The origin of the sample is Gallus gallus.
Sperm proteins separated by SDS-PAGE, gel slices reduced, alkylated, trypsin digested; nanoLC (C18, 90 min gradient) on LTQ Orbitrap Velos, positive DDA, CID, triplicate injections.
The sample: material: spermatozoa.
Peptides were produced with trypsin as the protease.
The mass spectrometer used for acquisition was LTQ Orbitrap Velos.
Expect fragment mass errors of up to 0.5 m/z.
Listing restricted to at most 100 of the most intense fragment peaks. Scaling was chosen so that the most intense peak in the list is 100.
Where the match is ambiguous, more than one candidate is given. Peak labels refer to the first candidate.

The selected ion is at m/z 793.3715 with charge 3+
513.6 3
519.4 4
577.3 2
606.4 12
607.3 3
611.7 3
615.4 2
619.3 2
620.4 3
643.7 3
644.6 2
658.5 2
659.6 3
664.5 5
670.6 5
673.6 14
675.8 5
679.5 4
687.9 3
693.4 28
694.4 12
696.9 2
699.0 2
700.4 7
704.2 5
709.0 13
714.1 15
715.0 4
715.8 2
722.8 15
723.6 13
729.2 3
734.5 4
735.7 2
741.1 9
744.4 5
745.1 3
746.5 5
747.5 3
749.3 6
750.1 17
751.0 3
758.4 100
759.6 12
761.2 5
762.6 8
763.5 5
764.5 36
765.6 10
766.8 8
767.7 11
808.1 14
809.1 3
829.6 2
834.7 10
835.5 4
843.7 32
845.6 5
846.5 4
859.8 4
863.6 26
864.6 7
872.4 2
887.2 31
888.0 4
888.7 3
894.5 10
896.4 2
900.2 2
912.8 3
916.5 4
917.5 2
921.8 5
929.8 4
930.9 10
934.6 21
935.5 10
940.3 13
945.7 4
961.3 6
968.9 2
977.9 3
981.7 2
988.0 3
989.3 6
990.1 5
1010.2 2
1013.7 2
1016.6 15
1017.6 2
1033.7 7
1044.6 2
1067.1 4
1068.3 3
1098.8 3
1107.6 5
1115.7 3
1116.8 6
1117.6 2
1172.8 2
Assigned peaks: 519.4 y5; 606.4 y6; 693.4 y7; 764.5 y8; 863.6 y9; 934.6 y10; 1033.7 y11; 940.3 y19^2+; 741.1 y22^3+; 673.6 b13^2+; 722.8 b14^2+; 758.4 b15^2+; 808.1 b16^2+; 843.7 b17^2+; 887.2 b18^2+; 714.1 b14-H2O^2+; 1016.6 b21^2+ or y11-NH3; 607.3 y6 isotope; 694.4 y7 isotope; 765.6 y8 isotope; 864.6 y9 isotope; 935.5 y10 isotope
Candidate peptides:
1. SANQVAFDHSGC[Carbamidomethyl]AVAVASSDGTVK (very strong, 99%)
Mods: carbamidomethylation on C12; Bond coverage: 9 of 23; From protein: Sperm-associated antigen 16 protein (SPAG16, A0A8V0YB98); Location: 550-573; Taxon: Gallus gallus; Order not fixed by the main ion series: S1-A2, N3-V5, A6-A13, D20-K24